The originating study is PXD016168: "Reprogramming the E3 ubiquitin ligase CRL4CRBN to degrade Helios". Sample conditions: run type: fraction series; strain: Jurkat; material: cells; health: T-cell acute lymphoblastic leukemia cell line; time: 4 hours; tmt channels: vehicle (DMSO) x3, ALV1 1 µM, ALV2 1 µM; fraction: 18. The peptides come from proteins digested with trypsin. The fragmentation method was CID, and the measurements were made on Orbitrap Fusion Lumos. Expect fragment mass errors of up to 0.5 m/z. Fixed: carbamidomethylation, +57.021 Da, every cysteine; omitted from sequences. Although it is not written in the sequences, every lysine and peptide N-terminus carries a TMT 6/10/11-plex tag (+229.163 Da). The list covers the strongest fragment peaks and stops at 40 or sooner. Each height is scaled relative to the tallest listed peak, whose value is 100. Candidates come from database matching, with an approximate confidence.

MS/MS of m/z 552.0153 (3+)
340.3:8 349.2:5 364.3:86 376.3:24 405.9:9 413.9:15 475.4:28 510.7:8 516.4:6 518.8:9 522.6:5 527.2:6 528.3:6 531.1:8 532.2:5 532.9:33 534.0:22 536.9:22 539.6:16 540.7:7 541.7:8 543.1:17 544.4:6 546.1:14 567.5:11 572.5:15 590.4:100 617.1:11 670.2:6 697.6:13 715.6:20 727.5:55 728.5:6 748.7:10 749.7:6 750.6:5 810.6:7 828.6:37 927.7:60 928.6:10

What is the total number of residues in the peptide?
Peptide length = 11 residues.

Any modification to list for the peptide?
Yes, namely formylation on S9.

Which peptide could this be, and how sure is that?
LLASTLVHS[Formyl]VK, probability 0.90

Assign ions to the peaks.
376.3 -> y1, 475.4 -> y2, 590.4 -> y3, 727.5 -> y4, 364.3 -> y4++, 413.9 -> y5++, 715.6 -> b5, 828.6 -> b6, 927.7 -> b7, 532.9 -> b8++, 572.5 -> y3-H2O, 349.2 -> b5-H2O++, 810.6 -> b6-H2O, 405.9 -> b6-H2O++, 546.1 -> precursor-H2O+++, 728.5 -> y4 isotope, 928.6 -> b7 isotope